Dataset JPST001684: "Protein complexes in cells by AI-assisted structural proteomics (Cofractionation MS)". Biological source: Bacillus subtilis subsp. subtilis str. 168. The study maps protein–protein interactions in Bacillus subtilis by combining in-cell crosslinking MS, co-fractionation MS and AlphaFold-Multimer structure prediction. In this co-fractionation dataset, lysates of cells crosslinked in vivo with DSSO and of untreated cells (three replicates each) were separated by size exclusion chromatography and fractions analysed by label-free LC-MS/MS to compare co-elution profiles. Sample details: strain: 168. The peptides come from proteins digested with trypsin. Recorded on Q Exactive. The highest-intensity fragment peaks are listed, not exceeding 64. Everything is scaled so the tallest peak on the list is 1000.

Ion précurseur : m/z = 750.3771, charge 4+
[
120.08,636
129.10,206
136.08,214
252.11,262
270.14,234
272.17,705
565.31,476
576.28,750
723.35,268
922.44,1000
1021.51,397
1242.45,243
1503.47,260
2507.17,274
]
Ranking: {"NHTIVLNDANLEDTVTNIVGAAFGSAGER": 0.60}
Interpreted peaks:
[
120.08,636 [imm F]
129.10,206 [unknown]
136.08,214 [unknown]
252.11,262 [b2]
270.14,234 [unknown]
272.17,705 [unknown]
565.31,476 [b5]
576.28,750 [y6]
723.35,268 [y7]
922.44,1000 [y10]
1021.51,397 [y11]
1242.45,243 [unknown]
1503.47,260 [unknown]
2507.17,274 [unknown]
]